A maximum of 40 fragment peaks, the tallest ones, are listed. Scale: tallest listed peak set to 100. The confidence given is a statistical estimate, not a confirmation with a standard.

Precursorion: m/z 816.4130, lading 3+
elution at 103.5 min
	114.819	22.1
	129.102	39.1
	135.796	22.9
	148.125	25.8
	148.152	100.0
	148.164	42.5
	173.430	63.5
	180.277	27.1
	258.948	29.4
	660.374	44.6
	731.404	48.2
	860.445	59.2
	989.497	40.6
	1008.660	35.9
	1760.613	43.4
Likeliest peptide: KNLDVMKEAMVQAEEAAAEITR [about even, 60%] or other [about even, 40%]
Measured neutral mass: 2446.217 Da
Annotated peaks: y8 860.445, y7 731.404, y6 660.374, y9 989.497

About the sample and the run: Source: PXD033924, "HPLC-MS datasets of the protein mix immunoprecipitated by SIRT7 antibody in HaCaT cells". Organism(s): Homo sapiens. Recorded for this sample: strain: HaCaT; material: keratinocyte cell lysate; medium: DMEM with 10% fetal bovine serum. The digest was prepared with trypsin. Acquired on Orbitrap Fusion with HCD.